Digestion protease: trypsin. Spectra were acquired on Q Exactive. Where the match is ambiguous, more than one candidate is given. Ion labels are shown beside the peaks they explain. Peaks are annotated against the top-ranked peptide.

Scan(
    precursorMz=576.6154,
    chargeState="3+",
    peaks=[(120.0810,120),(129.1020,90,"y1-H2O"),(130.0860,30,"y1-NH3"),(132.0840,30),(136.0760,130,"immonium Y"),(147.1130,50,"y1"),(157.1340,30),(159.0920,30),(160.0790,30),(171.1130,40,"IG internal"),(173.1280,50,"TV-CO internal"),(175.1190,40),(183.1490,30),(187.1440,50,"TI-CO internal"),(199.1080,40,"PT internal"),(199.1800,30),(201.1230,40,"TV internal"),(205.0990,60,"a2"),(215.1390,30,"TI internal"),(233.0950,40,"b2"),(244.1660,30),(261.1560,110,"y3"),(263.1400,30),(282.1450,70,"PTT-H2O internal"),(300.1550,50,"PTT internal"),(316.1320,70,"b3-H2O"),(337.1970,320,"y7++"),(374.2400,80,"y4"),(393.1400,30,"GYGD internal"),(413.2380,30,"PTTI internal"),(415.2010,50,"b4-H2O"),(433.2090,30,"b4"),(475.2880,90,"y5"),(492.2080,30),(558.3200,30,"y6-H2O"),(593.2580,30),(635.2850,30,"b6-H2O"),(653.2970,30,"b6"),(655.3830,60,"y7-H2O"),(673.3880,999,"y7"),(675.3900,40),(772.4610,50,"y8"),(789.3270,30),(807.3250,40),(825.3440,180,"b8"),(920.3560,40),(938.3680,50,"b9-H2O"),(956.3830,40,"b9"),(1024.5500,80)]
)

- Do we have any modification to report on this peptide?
  No, there is none to report.

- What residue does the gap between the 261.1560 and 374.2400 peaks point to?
  That is a gap of 113.0840, so it matches leucine or isoleucine (L/I) (residue mass 113.0841).

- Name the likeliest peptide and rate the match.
  MTTVGYGDMVPTTIGGK, probability 99%

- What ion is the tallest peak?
  Peak m/z 673.3880 -> y7: the last 7 residues (PTTIGGK), charge 1+.

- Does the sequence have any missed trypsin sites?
  No.

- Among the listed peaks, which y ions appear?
  y1, y3, y4, y5, y7 and y8.